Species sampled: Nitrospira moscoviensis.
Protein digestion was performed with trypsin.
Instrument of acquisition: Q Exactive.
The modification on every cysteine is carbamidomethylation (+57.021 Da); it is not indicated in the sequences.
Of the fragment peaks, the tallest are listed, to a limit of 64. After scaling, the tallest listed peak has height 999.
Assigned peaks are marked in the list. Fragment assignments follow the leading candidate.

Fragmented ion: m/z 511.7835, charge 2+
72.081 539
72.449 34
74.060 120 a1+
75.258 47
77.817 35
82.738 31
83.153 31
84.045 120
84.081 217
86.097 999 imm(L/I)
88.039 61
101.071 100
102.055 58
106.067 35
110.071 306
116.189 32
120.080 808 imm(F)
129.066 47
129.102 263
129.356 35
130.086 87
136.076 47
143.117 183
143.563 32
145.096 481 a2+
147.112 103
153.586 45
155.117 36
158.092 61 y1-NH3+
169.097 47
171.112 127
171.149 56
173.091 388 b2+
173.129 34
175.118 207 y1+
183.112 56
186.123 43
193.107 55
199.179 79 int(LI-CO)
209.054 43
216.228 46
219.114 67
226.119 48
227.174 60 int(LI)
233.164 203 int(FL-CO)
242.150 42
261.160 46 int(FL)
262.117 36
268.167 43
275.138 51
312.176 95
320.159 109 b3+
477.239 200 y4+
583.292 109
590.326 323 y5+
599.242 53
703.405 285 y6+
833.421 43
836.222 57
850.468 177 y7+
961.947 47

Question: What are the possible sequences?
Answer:
* TAFLINTSR - 99%